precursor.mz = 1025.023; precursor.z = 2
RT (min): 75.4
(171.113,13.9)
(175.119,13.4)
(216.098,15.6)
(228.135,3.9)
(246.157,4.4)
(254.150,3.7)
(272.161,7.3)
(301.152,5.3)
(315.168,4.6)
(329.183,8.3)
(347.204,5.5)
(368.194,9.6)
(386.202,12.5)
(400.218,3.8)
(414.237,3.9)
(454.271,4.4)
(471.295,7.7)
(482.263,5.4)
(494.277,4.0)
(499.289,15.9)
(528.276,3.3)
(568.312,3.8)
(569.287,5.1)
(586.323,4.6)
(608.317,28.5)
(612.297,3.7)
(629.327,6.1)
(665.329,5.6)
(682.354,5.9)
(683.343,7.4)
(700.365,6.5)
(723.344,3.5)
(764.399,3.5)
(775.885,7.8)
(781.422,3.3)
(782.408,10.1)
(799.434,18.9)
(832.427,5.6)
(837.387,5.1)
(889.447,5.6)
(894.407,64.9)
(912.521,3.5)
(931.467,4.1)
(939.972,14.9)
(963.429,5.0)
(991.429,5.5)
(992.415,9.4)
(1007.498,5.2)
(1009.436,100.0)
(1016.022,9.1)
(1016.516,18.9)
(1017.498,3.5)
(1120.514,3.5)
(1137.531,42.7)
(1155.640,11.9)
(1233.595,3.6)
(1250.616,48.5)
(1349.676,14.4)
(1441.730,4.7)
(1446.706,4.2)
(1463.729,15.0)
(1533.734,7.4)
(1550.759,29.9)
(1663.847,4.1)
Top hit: AVTNLSNVLKN[Deamidated]GNDNFTAR
Probability: 99%
PTMs: deamidation on N11
Monoisotopic mass: 2048.0287 Da
Bond coverage: 17 of 18
Residues whose order the peaks leave open: A1-V2
Marked peaks: [(1009.436, "y9"), (894.407, "y8"), (1250.616, "y11"), (1137.531, "y10"), (1550.759, "y14"), (608.317, "y5"), (799.434, "b8"), (1016.516, "precursor-NH3++"), (499.289, "b5"), (216.098, "internal TN"), (1463.729, "y13"), (939.972, "y17++"), (1349.676, "y12"), (171.113, "b2"), (175.119, "y1"), (386.202, "b4"), (1155.640, "b11"), (782.408, "b8-NH3"), (368.194, "b4-H2O"), (992.415, "y9-NH3"), (1016.022, "precursor-H2O++"), (329.183, "internal TNL"), (775.885, "y14++"), (471.295, "a5"), (683.343, "b7-NH3"), (1533.734, "y14-NH3"), (272.161, "b3"), (700.365, "b7"), (682.354, "b7-H2O"), (889.447, "y16++"), (832.427, "y15++"), (991.429, "y9-H2O"), (347.204, "y3"), (482.263, "b5-NH3"), (301.152, "internal SNV"), (837.387, "y7"), (1441.730, "b14"), (586.323, "b6"), (315.168, "internal VTN"), (246.157, "y2"), (1446.706, "y13-NH3"), (1663.847, "y15"), (931.467, "y17-NH3++"), (494.277, "y4"), (228.135, "internal NL"), (414.237, "internal LSNV"), (568.312, "b6-H2O"), (254.150, "b3-H2O"), (1233.595, "y11-NH3"), (1120.514, "y10-NH3"), (912.521, "b9"), (723.344, "y6"), (781.422, "b8-H2O")]

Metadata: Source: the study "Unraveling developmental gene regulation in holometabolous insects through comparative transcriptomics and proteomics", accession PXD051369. The specimen is from Bombyx mori. Sample conditions: material: whole animal; time: pupa, day 3 post-pupation; stage: pupa. Proteolysis was carried out with trypsin. Precursors were fragmented using HCD; instrument: Orbitrap Exploris 480.